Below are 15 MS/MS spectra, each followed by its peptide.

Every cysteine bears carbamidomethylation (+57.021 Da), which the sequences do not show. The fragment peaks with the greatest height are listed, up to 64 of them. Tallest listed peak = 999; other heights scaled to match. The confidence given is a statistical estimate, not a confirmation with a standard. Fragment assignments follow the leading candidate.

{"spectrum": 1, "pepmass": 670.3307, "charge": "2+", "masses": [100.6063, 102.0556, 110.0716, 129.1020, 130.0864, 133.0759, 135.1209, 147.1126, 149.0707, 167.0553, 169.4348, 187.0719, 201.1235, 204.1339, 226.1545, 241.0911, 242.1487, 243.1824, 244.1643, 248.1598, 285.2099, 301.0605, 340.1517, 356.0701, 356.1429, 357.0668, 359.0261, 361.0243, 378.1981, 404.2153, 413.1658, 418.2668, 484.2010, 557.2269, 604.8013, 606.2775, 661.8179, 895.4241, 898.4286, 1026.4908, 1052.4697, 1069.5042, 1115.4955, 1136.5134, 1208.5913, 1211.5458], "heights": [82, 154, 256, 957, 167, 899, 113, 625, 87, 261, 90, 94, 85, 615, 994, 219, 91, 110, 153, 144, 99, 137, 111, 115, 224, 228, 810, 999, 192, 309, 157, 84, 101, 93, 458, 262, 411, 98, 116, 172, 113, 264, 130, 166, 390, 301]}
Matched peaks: 102.06 E immonium, 110.07 H immonium, 129.10 y1-18, 130.09 y1-17, 147.11 y1, 204.13 y2, 226.15 b2, 404.22 y4, 606.28 y11(2+), 661.82 p-17(2+), 898.43 y8, 1136.51 b10, 1211.55 y11
Peptide: KPSEHIEDAEGK
Match confidence: near certain
Intensity explained: 42%
Backbone bonds with an ion: 6 of 11
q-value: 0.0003
Protein match: Titin isoform X1 (ttn.1, A0AC58GHJ4)
Residues: 3390-3401
Measured neutral mass: 1338.647 Da

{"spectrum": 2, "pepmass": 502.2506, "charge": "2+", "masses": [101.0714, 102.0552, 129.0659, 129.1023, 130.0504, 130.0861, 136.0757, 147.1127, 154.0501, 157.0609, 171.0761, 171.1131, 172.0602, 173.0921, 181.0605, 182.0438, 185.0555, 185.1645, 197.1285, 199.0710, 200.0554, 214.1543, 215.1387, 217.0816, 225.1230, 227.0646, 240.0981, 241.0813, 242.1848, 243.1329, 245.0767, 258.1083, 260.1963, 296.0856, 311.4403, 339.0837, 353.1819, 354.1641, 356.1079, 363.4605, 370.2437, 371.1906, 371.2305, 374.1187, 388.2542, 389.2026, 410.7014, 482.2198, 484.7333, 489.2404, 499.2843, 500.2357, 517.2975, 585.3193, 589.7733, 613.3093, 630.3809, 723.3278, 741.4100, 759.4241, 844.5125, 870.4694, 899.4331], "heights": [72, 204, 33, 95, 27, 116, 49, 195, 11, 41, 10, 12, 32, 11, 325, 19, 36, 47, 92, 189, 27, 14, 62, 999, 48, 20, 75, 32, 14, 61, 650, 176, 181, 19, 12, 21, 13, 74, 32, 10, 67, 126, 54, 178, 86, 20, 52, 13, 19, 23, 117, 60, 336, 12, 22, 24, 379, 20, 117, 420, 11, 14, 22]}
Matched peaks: 101.07 Q immonium, 102.06 E immonium, 129.10 y1-18, 130.09 y1-17, 147.11 y1, 215.14 int. EI-28, 217.08 a2, 225.12 int. EI-18, 227.06 b2-18, 240.10 int. EQ-18, 242.18 y2-18, 243.13 int. EI, 245.08 b2, 258.11 int. EQ, 260.20 y2, 353.18 int. IEQ-18, 356.11 b3-18, 370.24 y3-18, 371.19 int. IEQ, 371.23 y3-17, 374.12 b3, 388.25 y3, 499.28 y4-18, 500.24 int. EIEQ, 517.30 y4, 630.38 y5, 741.41 y6-18, 759.42 y6
Peptide: DEEIEQIK
Match confidence: near certain
Intensity explained: 78%
Backbone bonds with an ion: 6 of 7
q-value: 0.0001
Measured neutral mass: 1002.487 Da

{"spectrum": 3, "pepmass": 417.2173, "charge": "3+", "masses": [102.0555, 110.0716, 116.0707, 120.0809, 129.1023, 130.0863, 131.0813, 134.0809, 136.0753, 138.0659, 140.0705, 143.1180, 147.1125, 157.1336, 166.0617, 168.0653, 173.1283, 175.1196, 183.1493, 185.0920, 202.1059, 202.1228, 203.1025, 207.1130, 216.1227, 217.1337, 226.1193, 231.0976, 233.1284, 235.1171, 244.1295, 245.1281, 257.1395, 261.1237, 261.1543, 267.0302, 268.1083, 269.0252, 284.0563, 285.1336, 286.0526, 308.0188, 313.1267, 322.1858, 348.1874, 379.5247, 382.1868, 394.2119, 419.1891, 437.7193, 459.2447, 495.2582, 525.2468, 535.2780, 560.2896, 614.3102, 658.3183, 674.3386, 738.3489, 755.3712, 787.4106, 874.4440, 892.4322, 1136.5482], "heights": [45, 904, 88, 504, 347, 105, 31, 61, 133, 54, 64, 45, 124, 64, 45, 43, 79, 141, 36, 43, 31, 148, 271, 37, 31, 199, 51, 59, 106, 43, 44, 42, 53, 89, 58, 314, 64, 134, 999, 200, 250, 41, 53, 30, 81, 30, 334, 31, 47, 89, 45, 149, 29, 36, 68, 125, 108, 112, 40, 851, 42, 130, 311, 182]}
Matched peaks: 110.07 H immonium, 120.08 F immonium, 129.10 y1-18, 130.09 y1-17, 131.08 y2(2+), 136.08 Y immonium, 147.11 y1, 183.15 a2, 217.13 int. PF-28, 233.13 int. PY-28, 235.12 int. HP, 244.13 y2-17, 245.13 int. PF, 257.14 int. FH-28, 261.12 int. PY, 261.15 y2, 285.13 int. FH, 348.19 y3, 379.52 y9(3+), 382.19 int. PFH, 495.26 y4, 658.32 y5, 738.35 y6-17, 755.37 y6, 892.43 y7, 1136.55 y9
Peptide: IPFHPYFSNK
Match confidence: near certain
Intensity explained: 56%
Backbone bonds with an ion: 8 of 9
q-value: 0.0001
Protein match: Cytochrome b (mt-cyb, Q9MIX8)
Residues: 218-227
Measured neutral mass: 1248.630 Da

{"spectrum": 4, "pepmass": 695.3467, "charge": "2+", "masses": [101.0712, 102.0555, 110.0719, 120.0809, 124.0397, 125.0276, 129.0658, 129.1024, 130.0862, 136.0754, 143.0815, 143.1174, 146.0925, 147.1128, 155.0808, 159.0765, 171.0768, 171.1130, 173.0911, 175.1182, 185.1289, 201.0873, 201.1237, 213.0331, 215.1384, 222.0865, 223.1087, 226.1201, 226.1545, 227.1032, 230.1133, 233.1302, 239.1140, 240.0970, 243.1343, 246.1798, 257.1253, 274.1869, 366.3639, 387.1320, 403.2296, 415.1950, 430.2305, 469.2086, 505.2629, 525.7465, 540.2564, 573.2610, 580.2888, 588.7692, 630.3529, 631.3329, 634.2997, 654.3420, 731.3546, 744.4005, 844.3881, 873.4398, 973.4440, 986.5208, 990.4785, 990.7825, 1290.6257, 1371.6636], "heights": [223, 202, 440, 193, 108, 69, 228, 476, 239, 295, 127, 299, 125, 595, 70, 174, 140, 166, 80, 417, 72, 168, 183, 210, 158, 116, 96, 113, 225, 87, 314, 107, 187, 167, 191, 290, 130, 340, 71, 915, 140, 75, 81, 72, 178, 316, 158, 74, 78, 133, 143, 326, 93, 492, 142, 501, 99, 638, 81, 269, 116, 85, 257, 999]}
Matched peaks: 101.07 a1, 102.06 E immonium, 175.12 y1, 239.11 b2-18, 240.10 b2-17, 257.13 b2, 274.19 y2, 387.13 b3-17, 403.23 y3, 630.35 y5, 744.40 y6, 873.44 y7, 986.52 y8
Peptide: QQM[Oxidation]LENQVEVR
Match confidence: very likely
Intensity explained: 30%
Backbone bonds with an ion: 8 of 10
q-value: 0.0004
Protein match: Spectrin beta chain (sptbn1, A0AB13A3L2)
Residues: 1343-1353
Measured neutral mass: 1388.679 Da

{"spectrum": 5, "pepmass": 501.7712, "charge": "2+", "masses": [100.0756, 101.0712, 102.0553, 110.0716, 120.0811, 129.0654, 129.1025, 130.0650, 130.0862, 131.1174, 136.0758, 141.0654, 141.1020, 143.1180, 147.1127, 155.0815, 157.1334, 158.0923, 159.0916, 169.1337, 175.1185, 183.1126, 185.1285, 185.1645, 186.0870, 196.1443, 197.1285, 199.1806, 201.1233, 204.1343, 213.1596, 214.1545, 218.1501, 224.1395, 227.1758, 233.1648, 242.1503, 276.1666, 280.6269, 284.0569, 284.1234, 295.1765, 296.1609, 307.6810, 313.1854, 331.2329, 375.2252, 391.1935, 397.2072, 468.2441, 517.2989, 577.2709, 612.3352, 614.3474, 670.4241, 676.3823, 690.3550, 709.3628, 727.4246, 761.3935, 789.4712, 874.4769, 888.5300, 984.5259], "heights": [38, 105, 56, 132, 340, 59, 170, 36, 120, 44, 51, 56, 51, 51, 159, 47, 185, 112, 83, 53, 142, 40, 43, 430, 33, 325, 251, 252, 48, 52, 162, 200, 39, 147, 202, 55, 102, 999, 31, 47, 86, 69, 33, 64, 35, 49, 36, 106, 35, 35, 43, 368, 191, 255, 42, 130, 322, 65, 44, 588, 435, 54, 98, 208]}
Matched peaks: 101.07 a1, 158.09 y1-17, 159.09 W immonium, 175.12 y1, 214.15 a2, 224.14 b2-18, 242.15 b2, 276.17 y2, 280.63 y4-17(2+), 295.18 b3-18, 296.16 b3-17, 313.19 b3, 391.19 y3, 577.27 y4, 690.36 y5, 709.36 b6-18, 761.39 y6, 874.48 y7
Peptide: QLALWDTR
Match confidence: near certain
Intensity explained: 40%
Backbone bonds with an ion: 7 of 7
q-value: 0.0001
Protein match: Coronin (coro1b, A7MD67)
Residues: 247-254
Measured neutral mass: 1001.528 Da

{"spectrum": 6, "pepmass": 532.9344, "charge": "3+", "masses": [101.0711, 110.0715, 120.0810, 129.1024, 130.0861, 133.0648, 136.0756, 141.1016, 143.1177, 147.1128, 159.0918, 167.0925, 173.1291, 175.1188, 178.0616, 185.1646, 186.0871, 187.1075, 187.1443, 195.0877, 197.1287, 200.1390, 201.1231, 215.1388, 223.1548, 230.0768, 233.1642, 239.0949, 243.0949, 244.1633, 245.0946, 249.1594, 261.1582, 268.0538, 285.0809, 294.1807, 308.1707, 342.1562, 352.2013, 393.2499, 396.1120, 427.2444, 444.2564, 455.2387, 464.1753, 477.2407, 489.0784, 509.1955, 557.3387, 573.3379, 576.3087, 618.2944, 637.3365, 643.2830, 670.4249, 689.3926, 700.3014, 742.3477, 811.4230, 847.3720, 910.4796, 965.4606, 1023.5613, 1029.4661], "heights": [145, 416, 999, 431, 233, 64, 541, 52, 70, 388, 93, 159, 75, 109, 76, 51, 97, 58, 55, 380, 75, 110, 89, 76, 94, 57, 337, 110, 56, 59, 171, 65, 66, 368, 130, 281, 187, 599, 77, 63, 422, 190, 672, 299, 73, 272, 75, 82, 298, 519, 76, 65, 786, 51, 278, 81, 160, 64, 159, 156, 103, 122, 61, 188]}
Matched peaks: 110.07 H immonium, 120.08 F immonium, 129.10 y1-18, 130.09 y1-17, 136.08 Y immonium, 147.11 y1, 197.13 y3(2+), 233.16 a2, 261.16 b2, 294.18 y2, 308.17 int. GHI, 342.16 int. FGH, 393.25 y3, 427.24 a4, 455.24 b4, 573.34 y5-64, 637.34 y5, 742.35 y12(2+), 1029.47 y8
Peptide: LFGHIYNDPM[Oxidation]VFK
Match confidence: near certain
Intensity explained: 52%
Backbone bonds with an ion: 8 of 12
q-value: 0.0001
Protein match: Alpha-sarcoglycan (sgca, A0ACD6B6U3)
Residues: 54-66
Measured neutral mass: 1595.781 Da

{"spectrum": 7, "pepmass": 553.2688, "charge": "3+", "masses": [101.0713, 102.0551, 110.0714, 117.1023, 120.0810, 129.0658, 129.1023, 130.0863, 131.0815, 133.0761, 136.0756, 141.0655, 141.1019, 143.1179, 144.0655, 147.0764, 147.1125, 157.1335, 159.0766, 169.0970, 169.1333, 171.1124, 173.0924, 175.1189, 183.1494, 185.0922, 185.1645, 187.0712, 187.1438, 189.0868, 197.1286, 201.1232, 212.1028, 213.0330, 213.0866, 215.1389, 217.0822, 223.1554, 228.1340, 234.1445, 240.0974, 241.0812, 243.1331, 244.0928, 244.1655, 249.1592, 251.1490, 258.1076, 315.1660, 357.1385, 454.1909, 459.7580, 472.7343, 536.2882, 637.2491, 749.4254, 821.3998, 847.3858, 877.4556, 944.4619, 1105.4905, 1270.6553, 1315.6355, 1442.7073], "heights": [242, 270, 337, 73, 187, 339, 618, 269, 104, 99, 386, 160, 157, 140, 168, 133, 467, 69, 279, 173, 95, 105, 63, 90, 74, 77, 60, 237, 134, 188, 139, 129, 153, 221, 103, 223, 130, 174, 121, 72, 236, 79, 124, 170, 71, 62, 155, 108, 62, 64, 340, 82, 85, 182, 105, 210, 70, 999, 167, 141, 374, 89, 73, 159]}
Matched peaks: 102.06 E immonium, 129.10 y1-18, 130.09 y1-17, 147.11 y1, 159.08 a2, 187.07 b2, 244.09 b3, 472.73 y9(2+), 944.46 y9, 1315.64 y12
Peptide: GEGVIEEPDDGVADKK
Match confidence: very likely
Intensity explained: 23%
Backbone bonds with an ion: 5 of 15
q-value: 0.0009
Protein match: Uncharacterized protein trdn isoform X1 (trdn, A0AB32TCM8)
Residues: 599-614
Measured neutral mass: 1656.785 Da

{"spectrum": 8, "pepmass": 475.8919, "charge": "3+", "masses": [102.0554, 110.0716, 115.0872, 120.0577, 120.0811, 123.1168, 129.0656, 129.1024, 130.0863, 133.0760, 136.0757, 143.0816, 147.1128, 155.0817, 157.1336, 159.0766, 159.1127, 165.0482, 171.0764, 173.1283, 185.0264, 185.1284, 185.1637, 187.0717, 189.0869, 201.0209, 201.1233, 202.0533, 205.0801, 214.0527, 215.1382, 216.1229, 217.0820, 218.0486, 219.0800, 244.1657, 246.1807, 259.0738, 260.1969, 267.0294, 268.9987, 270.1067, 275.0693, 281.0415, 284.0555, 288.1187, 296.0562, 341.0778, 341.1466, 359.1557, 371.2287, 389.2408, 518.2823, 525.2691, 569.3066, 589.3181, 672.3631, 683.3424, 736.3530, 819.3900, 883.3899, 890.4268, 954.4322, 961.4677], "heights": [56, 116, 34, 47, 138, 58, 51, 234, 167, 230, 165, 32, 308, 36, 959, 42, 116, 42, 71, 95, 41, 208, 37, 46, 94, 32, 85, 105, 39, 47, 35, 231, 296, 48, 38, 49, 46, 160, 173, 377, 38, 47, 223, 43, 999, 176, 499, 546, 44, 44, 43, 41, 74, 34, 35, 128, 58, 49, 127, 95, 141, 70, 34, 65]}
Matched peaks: 102.06 E immonium, 129.10 y1-18, 130.09 y1-17, 147.11 y1, 157.13 a2, 185.13 b2, 260.20 y2, 270.11 int. TDA-18, 288.12 int. TDA, 359.16 int. TDAA, 371.23 y3-18, 389.24 y3, 518.28 y4, 525.27 b6-18, 589.32 y5, 736.35 y6, 819.39 y7-64, 883.39 y7, 890.43 y8-64, 954.43 y8, 961.47 y9-64
Peptide: AITDAAM[Oxidation]M[Oxidation]AEELK
Match confidence: near certain
Intensity explained: 36%
Backbone bonds with an ion: 9 of 12
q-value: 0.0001
Measured neutral mass: 1424.654 Da

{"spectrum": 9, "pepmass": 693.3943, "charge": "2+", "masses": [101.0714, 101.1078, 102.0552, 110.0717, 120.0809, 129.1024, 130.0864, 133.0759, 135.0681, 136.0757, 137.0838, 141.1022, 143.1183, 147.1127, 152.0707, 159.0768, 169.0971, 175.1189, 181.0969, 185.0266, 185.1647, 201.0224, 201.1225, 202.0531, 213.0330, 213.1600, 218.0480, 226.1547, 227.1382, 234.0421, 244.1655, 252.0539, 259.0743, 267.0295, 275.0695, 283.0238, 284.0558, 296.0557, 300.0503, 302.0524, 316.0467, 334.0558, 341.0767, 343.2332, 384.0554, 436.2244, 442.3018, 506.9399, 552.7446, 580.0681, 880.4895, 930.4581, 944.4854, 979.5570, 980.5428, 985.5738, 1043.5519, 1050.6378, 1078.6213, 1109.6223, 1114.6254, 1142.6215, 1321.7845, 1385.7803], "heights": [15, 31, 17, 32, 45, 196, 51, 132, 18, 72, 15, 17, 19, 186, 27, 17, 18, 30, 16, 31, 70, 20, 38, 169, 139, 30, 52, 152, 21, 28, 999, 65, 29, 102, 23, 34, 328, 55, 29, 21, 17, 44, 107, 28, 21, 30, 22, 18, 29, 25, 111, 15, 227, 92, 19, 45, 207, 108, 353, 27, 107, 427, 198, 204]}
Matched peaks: 101.11 K immonium, 102.06 E immonium, 129.10 y1-18, 130.09 y1-17, 147.11 y1, 185.16 a2, 213.16 b2, 226.15 y2-18, 227.14 y2-17, 244.17 y2, 343.23 y3, 442.30 y4, 880.49 b8-64, 944.49 b8, 979.56 b9-64, 1043.55 b9, 1078.62 b10-64, 1109.62 y10-64, 1114.63 a10, 1142.62 b10, 1385.78 p
Peptide: IVM[Oxidation]ELRADVVPK
Match confidence: very likely
Intensity explained: 61%
Backbone bonds with an ion: 5 of 11
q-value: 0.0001
Protein match: Peptidyl-prolyl cis-trans isomerase (ppiab, Q6PC53)
Residues: 20-31
Measured neutral mass: 1384.774 Da

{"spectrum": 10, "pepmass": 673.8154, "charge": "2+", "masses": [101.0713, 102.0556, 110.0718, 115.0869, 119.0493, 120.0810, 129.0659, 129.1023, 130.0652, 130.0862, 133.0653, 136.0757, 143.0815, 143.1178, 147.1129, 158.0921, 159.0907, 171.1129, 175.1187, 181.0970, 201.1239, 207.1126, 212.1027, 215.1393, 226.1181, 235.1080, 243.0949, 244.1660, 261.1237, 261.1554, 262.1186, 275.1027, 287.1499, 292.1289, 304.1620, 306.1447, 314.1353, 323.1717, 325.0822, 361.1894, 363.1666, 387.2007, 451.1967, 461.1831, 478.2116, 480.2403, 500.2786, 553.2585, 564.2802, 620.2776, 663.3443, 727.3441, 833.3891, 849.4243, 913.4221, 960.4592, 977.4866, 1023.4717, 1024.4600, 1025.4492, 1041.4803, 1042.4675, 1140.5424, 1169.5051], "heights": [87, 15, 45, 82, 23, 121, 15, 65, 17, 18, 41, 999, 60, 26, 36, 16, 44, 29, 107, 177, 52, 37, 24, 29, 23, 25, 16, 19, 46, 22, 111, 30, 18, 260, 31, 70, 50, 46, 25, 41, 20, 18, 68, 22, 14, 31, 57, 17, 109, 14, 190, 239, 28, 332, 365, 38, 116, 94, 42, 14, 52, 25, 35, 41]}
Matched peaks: 101.07 Q immonium, 102.06 E immonium, 115.09 a2, 136.08 Y immonium, 143.08 b2, 158.09 y1-17, 159.09 W immonium, 175.12 y1, 207.11 int. AY-28, 235.11 int. AY, 292.13 int. YQ, 304.16 y2, 306.14 b3, 363.17 int. AYQ, 387.20 y3-64, 451.20 y3, 478.21 int. YQW, 500.28 y4-64, 564.28 y4, 620.28 b5, 663.34 y5-64, 727.34 y5, 849.42 y6-64, 913.42 y6, 977.49 y7-64, 1023.47 y7-18, 1024.46 y7-17, 1025.45 b8-18, 1041.48 y7, 1140.54 y8-64
Peptide: AAYQWYLM[Oxidation]ER
Match confidence: near certain
Intensity explained: 73%
Backbone bonds with an ion: 8 of 9
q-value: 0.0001
Protein match: NADH dehydrogenase [ubiquinone] 1 alpha subcomplex subunit 1 (ndufa1, F1QQ42)
Residues: 42-51
Measured neutral mass: 1345.616 Da

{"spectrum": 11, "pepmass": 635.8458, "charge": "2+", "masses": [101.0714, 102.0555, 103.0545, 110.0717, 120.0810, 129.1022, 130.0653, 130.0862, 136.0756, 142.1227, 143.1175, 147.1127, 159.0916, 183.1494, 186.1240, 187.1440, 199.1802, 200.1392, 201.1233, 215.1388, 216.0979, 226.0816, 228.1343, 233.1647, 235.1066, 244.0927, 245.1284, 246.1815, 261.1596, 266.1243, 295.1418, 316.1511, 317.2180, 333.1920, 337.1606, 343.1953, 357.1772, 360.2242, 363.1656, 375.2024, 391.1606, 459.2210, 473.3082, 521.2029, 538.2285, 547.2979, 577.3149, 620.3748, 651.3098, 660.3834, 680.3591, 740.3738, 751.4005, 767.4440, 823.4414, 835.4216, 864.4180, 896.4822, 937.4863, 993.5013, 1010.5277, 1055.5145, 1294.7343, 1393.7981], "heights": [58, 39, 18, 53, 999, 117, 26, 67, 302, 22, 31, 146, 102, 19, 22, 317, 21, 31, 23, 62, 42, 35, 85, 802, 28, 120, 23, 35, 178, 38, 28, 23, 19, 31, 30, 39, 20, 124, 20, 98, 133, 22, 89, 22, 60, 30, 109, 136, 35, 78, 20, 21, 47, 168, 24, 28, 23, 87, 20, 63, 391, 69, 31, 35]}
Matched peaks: 102.06 E immonium, 120.08 F immonium, 129.10 y1-18, 130.09 y1-17, 147.11 y1, 200.14 int. IN-28, 216.10 int. NE-28, 226.08 int. NE-18, 228.13 int. IN, 233.16 a2, 244.09 int. NE, 246.18 y2, 261.16 b2, 295.14 int. FF, 343.20 y3-17, 357.18 int. INE, 360.22 y3, 375.20 b3, 391.16 int. NEF, 473.31 y4, 538.23 int. NEFF, 620.37 y5, 651.31 b5, 767.44 y6, 896.48 y7, 993.50 y8-17, 1010.53 y8
Peptide: FINEFFLNVK
Match confidence: near certain
Intensity explained: 69%
Backbone bonds with an ion: 8 of 9
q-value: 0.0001
Protein match: Cysteine--tRNA ligase, cytoplasmic (cars1, E7FDV9)
Residues: 536-545
Measured neutral mass: 1269.677 Da

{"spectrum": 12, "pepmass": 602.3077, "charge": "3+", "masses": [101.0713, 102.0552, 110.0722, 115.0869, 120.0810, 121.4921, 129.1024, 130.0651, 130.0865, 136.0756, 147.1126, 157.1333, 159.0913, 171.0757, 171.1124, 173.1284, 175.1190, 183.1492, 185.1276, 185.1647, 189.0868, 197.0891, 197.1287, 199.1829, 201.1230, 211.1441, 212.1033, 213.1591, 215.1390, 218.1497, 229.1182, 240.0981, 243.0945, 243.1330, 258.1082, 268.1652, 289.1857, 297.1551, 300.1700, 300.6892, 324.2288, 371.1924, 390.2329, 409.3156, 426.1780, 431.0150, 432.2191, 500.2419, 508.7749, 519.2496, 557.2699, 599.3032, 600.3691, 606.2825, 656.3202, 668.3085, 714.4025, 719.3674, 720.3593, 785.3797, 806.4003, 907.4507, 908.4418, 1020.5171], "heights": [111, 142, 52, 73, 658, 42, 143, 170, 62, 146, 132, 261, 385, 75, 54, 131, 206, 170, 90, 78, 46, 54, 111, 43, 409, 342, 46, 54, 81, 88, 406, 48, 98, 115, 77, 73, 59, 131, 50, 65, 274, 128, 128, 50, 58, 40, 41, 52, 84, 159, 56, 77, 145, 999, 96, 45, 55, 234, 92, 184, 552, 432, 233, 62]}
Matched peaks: 101.07 Q immonium, 102.06 E immonium, 159.09 W immonium, 171.08 int. TS-18, 175.12 y1, 189.09 int. TS, 197.13 int. LT-18, 201.12 a2, 215.14 int. LT, 229.12 b2, 240.10 int. EQ-18, 243.13 int. EL, 258.11 int. EQ, 300.17 int. WL, 371.19 int. LEQ, 432.22 y3, 519.25 y4, 557.27 int. LEQW, 599.30 b5, 606.28 y5, 719.37 y6, 785.38 b6, 806.40 y7, 907.45 y8
Peptide: VELEQWLTSISSQER
Match confidence: near certain
Intensity explained: 52%
Backbone bonds with an ion: 10 of 14
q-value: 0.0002
Protein match: Nucleolar transcription factor 1 isoform X1 (ubtf, A0AC58IGH3)
Residues: 618-632
Measured neutral mass: 1803.901 Da

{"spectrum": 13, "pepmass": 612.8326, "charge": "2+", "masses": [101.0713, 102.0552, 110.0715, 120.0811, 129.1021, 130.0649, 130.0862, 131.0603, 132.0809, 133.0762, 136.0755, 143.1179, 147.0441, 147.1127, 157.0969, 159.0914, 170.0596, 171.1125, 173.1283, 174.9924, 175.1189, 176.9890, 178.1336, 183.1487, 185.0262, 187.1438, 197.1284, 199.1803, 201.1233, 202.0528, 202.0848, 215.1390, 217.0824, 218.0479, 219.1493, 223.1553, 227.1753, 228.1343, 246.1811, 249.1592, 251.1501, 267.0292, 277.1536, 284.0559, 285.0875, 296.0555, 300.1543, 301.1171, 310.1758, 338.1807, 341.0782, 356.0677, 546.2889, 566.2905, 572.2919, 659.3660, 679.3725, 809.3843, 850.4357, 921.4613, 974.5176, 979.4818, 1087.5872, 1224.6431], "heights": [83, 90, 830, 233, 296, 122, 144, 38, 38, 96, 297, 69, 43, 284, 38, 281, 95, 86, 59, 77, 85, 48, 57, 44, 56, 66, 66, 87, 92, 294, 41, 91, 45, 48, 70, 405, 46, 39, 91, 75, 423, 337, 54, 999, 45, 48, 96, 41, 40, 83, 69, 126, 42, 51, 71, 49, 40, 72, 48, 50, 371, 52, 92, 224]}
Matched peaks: 102.06 E immonium, 110.07 H immonium, 129.10 y1-18, 130.09 y1-17, 147.11 y1, 223.16 a2, 246.18 y2, 251.15 b2, 338.18 b3, 546.29 y5, 566.29 b5, 659.37 y6, 679.37 b6, 850.44 b8, 974.52 y9, 979.48 b9, 1087.59 y10
Peptide: HLSIDIGNEVK
Match confidence: near certain
Intensity explained: 39%
Backbone bonds with an ion: 8 of 10
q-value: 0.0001
Protein match: BET1 homolog (bet1, Q6IQT6)
Residues: 43-53
Measured neutral mass: 1223.651 Da

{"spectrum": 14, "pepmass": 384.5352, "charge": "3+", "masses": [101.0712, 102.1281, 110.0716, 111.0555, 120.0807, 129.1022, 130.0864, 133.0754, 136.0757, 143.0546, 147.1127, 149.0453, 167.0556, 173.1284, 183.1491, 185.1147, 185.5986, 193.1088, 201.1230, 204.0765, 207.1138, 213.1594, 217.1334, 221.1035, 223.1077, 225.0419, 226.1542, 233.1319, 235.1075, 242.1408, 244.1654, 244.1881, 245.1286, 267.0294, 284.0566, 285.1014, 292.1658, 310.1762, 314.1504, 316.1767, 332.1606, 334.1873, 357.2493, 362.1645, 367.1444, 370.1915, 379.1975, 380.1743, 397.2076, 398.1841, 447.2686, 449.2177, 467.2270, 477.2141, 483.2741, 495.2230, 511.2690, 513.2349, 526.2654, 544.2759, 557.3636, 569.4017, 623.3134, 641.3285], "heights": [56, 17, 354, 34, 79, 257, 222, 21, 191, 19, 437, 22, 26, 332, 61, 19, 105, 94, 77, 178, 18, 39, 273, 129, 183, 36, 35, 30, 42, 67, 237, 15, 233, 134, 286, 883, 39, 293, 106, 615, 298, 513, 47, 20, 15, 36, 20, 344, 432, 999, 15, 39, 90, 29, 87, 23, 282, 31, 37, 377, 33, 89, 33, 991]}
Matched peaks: 110.07 H immonium, 120.08 F immonium, 129.10 y1-18, 130.09 y1-17, 136.08 Y immonium, 143.05 b2(2+), 147.11 y1, 207.11 int. FS-28, 217.13 int. PF-28, 221.10 b2-64, 235.11 int. FS, 245.13 int. PF, 285.10 b2, 292.17 y2-18, 310.18 y2, 314.15 int. PFS-18, 332.16 int. PFS, 334.19 b3-64, 370.19 a3, 379.20 y3-18, 380.17 b3-18, 397.21 y3, 398.18 b3, 447.27 b4-64, 483.27 a4, 495.22 int. PFSY, 511.27 b4, 526.27 y4-18, 544.28 y4, 623.31 y5-18, 641.33 y5
Peptide: HM[Oxidation]LLPFSYK
Match confidence: near certain
Intensity explained: 72%
Backbone bonds with an ion: 7 of 8
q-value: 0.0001
Protein match: Apolipoprotein Bb, tandem duplicate 1 isoform X1 (apobb.1, A0A8M2B7H0)
Residues: 245-253
Measured neutral mass: 1150.584 Da

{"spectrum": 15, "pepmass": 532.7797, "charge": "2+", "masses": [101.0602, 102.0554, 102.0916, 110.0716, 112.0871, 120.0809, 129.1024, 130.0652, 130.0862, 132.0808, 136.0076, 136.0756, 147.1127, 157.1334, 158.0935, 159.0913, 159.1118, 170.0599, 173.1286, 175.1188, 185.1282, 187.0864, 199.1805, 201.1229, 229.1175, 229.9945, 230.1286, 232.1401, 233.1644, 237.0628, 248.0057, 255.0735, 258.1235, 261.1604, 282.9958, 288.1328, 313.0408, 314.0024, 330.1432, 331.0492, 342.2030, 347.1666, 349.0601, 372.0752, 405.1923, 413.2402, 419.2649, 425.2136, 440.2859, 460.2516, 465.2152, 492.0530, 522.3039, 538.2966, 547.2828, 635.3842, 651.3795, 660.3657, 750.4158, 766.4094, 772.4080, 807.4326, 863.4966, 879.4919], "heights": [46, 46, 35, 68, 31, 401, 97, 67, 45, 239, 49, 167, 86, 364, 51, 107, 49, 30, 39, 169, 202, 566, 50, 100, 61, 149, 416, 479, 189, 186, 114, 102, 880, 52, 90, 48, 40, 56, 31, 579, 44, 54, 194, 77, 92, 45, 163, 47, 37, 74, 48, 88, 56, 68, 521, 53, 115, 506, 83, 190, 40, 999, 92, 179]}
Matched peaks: 112.09 R-17 immonium, 120.08 F immonium, 158.09 y1-17, 159.09 W immonium, 173.13 int. IS-28, 175.12 y1, 201.12 int. IS, 229.12 int. LD, 230.13 a2, 232.14 y2, 233.16 int. FI-28, 258.12 b2, 261.16 int. FI, 330.14 y3-17, 347.17 y3, 405.19 b3, 460.25 y4, 547.28 y5, 660.37 y6, 807.43 y7
Peptide: AWFISLDGR
Match confidence: near certain
Intensity explained: 50%
Backbone bonds with an ion: 7 of 8
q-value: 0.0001
Protein match: Family with sequence similarity 171 member A2b (fam171a2b, E7F922)
Residues: 653-661
Measured neutral mass: 1063.545 Da

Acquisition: Material from Danio rerio was analysed. 25 larval heads lysed in LYSE buffer with beads and sonication; iST kit (PreOmics) digestion; C18 nano-LC (Ultimate 3000 RSLCnano) on Q Exactive, HCD; MaxQuant label-free quantification. The digestion used trypsin. MS used: Q Exactive. Fragments with a clear isotope pattern were recalculated as singly charged ions.